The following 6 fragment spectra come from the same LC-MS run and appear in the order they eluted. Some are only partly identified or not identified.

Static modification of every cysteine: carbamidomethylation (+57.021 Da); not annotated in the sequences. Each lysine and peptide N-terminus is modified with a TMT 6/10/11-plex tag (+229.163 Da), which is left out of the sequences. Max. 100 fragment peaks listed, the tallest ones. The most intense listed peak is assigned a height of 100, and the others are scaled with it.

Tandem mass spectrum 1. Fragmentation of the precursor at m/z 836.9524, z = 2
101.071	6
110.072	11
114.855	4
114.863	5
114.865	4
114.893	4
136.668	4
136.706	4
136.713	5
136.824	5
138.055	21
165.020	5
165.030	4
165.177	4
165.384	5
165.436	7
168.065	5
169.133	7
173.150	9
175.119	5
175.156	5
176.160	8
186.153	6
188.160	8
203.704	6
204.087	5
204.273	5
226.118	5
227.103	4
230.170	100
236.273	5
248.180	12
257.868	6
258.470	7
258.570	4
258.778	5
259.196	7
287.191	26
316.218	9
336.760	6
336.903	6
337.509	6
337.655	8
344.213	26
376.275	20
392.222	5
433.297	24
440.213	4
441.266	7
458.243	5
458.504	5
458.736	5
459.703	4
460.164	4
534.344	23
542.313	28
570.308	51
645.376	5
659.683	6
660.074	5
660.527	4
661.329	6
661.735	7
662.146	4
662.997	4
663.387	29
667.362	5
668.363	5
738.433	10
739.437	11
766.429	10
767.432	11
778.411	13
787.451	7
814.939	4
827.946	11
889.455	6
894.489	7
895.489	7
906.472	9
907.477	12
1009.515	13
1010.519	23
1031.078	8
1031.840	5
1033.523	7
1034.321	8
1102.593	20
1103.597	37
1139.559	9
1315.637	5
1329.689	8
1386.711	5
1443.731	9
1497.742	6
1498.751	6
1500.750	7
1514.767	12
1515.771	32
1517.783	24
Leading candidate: GGPEPVQDETGK selected as M+1
Probability: 0.99
Ion assignments: 376.275 [y1], 433.297 [y2], 534.344 [y3], 663.387 [y4], 778.411 [y5], 906.472 [y6], 1102.593 [y8], 287.191 [b1], 344.213 [b2], 441.266 [b3], 570.308 [b4], 667.362 [b5], 766.429 [b6], 894.489 [b7], 1009.515 [b8], 645.376 [y4-H2O], 259.196 [a1], 316.218 [a2], 542.313 [a4], 738.433 [a6], 440.213 [internal PVQD], 101.071 [immonium Q], 230.170 [tag ion], 668.363 [b5 isotope], 739.437 [a6 isotope], 767.432 [b6 isotope], 895.489 [b7 isotope], 907.477 [y6 isotope], 1010.519 [b8 isotope], 1103.597 [y8 isotope]

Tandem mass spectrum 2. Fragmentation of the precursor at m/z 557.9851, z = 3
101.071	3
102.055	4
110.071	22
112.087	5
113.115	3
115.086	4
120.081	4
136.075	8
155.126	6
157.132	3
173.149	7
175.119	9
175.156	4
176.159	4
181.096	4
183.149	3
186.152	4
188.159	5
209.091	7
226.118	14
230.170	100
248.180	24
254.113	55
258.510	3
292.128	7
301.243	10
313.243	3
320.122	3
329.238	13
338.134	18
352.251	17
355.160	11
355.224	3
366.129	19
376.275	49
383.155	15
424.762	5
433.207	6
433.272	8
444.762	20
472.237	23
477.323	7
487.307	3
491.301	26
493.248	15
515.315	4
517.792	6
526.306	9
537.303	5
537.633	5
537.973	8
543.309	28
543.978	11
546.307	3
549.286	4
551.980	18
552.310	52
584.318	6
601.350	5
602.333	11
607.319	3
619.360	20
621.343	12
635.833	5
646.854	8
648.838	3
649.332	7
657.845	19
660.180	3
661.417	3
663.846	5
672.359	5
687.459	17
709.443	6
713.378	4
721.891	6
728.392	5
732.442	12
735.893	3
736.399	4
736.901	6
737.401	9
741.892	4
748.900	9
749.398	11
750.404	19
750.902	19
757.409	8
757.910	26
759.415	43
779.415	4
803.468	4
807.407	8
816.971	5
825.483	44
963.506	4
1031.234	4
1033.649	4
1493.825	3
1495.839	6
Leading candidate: no confident match

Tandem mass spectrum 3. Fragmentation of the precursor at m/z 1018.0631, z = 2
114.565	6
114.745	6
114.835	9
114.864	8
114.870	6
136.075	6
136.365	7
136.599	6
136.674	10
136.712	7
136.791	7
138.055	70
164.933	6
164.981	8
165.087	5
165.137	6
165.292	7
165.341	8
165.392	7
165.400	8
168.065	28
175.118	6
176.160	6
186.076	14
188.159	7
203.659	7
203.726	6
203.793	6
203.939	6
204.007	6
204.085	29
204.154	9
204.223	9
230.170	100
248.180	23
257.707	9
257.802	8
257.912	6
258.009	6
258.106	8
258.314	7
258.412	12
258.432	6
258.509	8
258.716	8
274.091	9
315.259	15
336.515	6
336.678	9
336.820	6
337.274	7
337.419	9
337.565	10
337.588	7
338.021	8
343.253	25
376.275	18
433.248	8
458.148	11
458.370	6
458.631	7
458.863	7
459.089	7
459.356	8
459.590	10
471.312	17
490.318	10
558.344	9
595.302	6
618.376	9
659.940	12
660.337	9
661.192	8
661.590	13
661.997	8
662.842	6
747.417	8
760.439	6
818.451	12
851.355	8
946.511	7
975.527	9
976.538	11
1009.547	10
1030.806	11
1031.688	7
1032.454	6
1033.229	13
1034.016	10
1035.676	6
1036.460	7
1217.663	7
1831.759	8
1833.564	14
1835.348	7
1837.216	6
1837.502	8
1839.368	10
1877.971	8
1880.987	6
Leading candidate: LQSTTSQLQAEQNK selected as M+1
Probability: 0.90
Ion assignments: 376.275 [y1], 490.318 [y2], 618.376 [y3], 747.417 [y4], 818.451 [y5], 946.511 [y6], 343.253 [b1], 471.312 [b2], 558.344 [b3], 760.439 [b5], 975.527 [b7], 315.259 [a1], 230.170 [tag ion], 976.538 [b7 isotope]

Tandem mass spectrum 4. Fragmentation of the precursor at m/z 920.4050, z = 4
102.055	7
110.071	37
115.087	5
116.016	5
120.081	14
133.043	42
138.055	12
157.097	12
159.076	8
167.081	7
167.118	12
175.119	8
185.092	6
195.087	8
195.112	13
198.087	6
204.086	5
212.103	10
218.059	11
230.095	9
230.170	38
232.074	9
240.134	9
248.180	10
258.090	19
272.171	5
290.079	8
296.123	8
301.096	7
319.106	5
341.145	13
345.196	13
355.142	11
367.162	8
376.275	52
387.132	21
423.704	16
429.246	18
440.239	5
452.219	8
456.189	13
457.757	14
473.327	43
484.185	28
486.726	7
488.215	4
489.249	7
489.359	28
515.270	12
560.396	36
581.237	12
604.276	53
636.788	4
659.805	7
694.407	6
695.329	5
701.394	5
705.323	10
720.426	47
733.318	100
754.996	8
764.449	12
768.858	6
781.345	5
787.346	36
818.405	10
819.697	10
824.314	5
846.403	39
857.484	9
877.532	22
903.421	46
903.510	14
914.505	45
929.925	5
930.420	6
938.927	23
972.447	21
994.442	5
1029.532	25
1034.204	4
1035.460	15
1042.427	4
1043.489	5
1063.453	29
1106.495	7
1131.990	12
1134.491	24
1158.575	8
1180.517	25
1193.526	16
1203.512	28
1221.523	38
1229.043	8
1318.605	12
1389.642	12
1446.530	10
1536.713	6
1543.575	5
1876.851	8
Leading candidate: DGSDELGCASPPPCEPNEFACEN(deam)GHCALK selected as M+1
Probability: 0.90
Ion assignments: 376.275 [y1], 489.359 [y2], 560.396 [y3], 720.426 [y4], 857.484 [y5], 429.246 [y5++], 914.505 [y6], 457.757 [y6++], 1029.532 [y7], 515.270 [y7++], 1158.575 [y8], 659.805 [y9++], 1389.642 [y10], 695.329 [y10++], 1536.713 [y11], 768.858 [y11++], 1876.851 [y14], 938.927 [y14++], 1131.990 [y17++], 754.996 [y17+++], 1180.517 [y18++], 787.346 [y18+++], 1229.043 [y19++], 819.697 [y19+++], 345.196 [b1], 489.249 [b3], 604.276 [b4], 733.318 [b5], 846.403 [b6], 903.421 [b7], 1063.453 [b8], 1134.491 [b9], 1221.523 [b10], 929.925 [y14-H2O++], 930.420 [y14-NH3++], 994.442 [y15-H2O++], 1203.512 [b10-H2O], 705.323 [a5], 818.405 [a6], 1035.460 [a8], 1106.495 [a9], 1193.526 [a10], 157.097 [internal SP-CO], 159.076 [internal AS], 167.081 [internal SP-H2O], 167.118 [internal PP-CO], 185.092 [internal SP], 195.087 [internal GH], 195.112 [internal PP], 212.103 [internal PN], 218.059 [internal GC], 230.095 [internal PC-CO], 232.074 [internal CA], 258.090 [internal PC], 290.079 [internal CE], 301.096 [internal CAS-H2O], 319.106 [internal CAS], 341.145 [internal EPN], 355.142 [internal PPC], 387.132 [internal PCE], 484.185 [internal PPCE], 488.215 [internal PNEF], 581.237 [internal PPPCE], 102.055 [immonium E], 110.071 [immonium H], 120.081 [immonium F], 133.043 [immonium C(cam)], 230.170 [tag ion]

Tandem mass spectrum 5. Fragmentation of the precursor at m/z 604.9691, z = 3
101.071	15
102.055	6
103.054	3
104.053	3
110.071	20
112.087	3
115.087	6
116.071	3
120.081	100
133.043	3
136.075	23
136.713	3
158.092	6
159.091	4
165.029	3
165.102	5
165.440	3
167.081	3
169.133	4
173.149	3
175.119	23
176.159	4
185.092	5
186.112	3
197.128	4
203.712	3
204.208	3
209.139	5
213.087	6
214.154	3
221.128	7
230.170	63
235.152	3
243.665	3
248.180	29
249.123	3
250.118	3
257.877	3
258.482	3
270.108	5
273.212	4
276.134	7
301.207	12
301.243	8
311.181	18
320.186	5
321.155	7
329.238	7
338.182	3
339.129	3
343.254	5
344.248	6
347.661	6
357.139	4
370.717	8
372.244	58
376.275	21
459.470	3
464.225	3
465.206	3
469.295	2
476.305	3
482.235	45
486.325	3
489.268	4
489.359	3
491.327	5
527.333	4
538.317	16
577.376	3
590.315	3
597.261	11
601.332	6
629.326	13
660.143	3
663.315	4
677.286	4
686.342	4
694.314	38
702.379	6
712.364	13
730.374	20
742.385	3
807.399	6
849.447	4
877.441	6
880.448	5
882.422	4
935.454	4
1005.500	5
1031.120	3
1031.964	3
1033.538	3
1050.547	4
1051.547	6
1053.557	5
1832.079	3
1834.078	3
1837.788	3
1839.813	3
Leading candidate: AAPCTFQIPDGSYR selected as M+1
Probability: 0.99
Ion assignments: 175.119 [y1], 338.182 [y2], 482.235 [y4], 597.261 [y5], 694.314 [y6], 347.661 [y6++], 807.399 [y7], 935.454 [y8], 301.207 [b1], 372.244 [b2], 469.295 [b3], 629.326 [b4], 730.374 [b5], 877.441 [b6], 1005.500 [b7], 158.092 [y1-NH3], 321.155 [y2-NH3], 464.225 [y4-H2O], 465.206 [y4-NH3], 677.286 [y6-NH3], 712.364 [b5-H2O], 273.212 [a1], 344.248 [a2], 601.332 [a4], 702.379 [a5], 849.447 [a6], 185.092 [internal PD-CO], 213.087 [internal PD], 221.128 [internal TF-CO], 249.123 [internal TF], 270.108 [internal PDG], 276.134 [internal FQ], 357.139 [internal PDGS], 101.071 [immonium Q], 112.087 [immonium R-NH3], 120.081 [immonium F], 133.043 [immonium C(cam)], 136.075 [immonium Y], 230.170 [tag ion]

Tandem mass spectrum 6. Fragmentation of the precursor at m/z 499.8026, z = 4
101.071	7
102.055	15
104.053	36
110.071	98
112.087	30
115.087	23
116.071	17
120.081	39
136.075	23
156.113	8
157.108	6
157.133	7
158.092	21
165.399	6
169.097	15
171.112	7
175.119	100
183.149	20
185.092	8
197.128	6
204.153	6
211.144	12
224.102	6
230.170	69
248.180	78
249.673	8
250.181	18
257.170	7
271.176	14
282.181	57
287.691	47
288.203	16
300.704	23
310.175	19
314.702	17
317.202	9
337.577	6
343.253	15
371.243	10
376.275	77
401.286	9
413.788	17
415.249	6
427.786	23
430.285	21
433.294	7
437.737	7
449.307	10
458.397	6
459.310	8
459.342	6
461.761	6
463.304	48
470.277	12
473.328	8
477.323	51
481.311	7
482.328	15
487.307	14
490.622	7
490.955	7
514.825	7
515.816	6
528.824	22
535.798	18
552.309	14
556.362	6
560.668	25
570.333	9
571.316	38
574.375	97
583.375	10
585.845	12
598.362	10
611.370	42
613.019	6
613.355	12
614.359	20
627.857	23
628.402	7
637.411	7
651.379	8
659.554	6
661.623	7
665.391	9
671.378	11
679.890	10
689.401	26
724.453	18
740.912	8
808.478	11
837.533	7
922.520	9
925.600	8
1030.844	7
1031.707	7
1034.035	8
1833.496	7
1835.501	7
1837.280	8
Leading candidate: IREILAMNGNRPILR selected as M+1
Probability: 0.99
Ion assignments: 175.119 [y1], 288.203 [y2], 401.286 [y3], 249.673 [y4++], 470.277 [y8++], 535.798 [y9++], 571.316 [y10++], 627.857 [y11++], 343.253 [b1], 250.181 [b2++], 628.402 [b3], 314.702 [b3++], 371.243 [b4++], 427.786 [b5++], 925.600 [b6], 463.304 [b6++], 528.824 [b7++], 585.845 [b8++], 614.359 [b9++], 671.378 [b10++], 157.108 [y1-H2O], 158.092 [y1-NH3], 271.176 [y2-NH3], 481.311 [y4-NH3], 637.411 [y5-NH3], 808.478 [y7-NH3], 922.520 [y8-NH3], 461.761 [y8-NH3++], 482.328 [b2-NH3], 611.370 [b3-NH3], 724.453 [b4-NH3], 837.533 [b5-NH3], 740.912 [b11-NH3++], 102.055 [immonium E], 104.053 [immonium M], 112.087 [immonium R-NH3], 230.170 [tag ion]

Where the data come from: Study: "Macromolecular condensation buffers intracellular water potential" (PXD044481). The sample comes from Mus musculus. Sample details: material: primary lung fibroblasts; tmt channels: control, hypoosmotic, hyperosmotic, low temperature, high temperature (duplicates) mixed in one run. enzyme=trypsin. Run on Q Exactive, fragmented with HCD.